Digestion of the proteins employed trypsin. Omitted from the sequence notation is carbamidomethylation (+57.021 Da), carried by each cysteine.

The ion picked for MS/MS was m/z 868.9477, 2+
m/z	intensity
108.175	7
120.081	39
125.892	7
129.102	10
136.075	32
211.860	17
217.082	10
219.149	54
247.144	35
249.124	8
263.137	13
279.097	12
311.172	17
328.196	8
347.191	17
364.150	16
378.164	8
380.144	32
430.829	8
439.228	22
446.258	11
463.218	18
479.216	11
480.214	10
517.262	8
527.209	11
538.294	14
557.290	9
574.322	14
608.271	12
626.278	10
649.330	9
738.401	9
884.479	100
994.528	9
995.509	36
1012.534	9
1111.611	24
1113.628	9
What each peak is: [(884.48, "y8+"), (219.15, "a2+"), (120.08, "Imm-F"), (995.51, "y9-NH3+"), (247.14, "b2+"), (136.08, "Imm-Y"), (380.14, "internal TDY"), (1111.61, "y10+"), (439.23, "internal VQPN"), (463.22, "b4+"), (311.17, "internal PNV"), (347.19, "y3+"), (364.15, "internal FTD"), (538.29, "internal PNVQV"), (574.32, "y5+"), (263.14, "internal YV"), (279.10, "internal DY"), (608.27, "b5-H2O+"), (527.21, "internal FTDY"), (446.26, "y4+"), (129.10, "y1-H2O+"), (217.08, "internal TD"), (626.28, "b5+"), (1012.53, "y9+"), (994.53, "y9-H2O+"), (557.29, "y5-NH3+"), (378.16, "internal DYV"), (249.12, "internal FT")]
Proposed sequence: VFTDYVQPNVQVAEK
Chance of being right: 0.99
Could also be: n/a
Modifications: none; Chemical formula: C79H121N19O25; Error: +1.6 ppm; Matched intensity: 85%; Bond coverage: 8 of 14; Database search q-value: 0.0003; Precursor neutral mass: 1735.881 Da